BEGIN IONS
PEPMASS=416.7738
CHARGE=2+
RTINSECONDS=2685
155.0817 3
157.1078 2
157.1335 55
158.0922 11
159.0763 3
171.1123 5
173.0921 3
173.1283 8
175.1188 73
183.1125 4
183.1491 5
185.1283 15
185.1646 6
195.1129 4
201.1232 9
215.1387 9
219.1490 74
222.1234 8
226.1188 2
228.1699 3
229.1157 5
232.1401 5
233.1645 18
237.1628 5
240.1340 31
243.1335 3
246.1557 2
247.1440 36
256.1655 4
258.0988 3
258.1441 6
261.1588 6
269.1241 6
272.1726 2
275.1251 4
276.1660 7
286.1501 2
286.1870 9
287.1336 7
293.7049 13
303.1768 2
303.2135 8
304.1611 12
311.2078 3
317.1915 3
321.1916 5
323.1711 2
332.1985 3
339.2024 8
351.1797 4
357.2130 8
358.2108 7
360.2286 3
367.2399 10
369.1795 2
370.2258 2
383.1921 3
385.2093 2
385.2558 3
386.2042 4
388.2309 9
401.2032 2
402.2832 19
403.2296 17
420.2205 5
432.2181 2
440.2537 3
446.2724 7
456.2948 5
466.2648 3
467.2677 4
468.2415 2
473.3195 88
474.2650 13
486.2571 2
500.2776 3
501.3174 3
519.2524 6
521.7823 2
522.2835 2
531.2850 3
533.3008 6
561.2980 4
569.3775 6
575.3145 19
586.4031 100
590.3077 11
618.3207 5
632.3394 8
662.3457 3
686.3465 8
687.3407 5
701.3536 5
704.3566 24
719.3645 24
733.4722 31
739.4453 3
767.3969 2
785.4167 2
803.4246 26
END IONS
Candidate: VFIAVKR
Conf.: 99%
Mods: none
Chemical formula: C40H69N11O8
Intensity explained: 50%
Bonds covered: 6 of 6
Protein match: DNA-directed RNA polymerase subunit beta (rpoB, Q5LMQ5)
Organism: Ruegeria pomeroyi
Annotation:
157.11: y1-H2O
158.09: y1-NH3
171.11: internal AV
175.12: y1
219.15: a2
228.17: internal VK
233.16: internal FI-CO
237.16: y4++
247.14: b2
261.16: internal FI
286.19: y2-NH3
293.70: y5++
303.21: y2
332.20: internal FIA
360.23: b3
367.24: y6++
385.26: y3-NH3
402.28: y3
456.29: y4-NH3
473.32: y4
569.38: y5-NH3
586.40: y5
733.47: y6
Further peaks fit a co-eluting peptide: AIEKVETAVER/3 at m/z 415.57, with b2 185.13, y2 304.16, y3 403.23, y4 474.27, y5 575.31, y6 704.36, y7 803.42

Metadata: The study's record names Alteromonas macleodii and Ruegeria pomeroyi DSS-3. Sample conditions: strain: DSS-3; material: cells; medium: glucose + acetate. Proteolysis: trypsin. The instrument used was Orbitrap Fusion.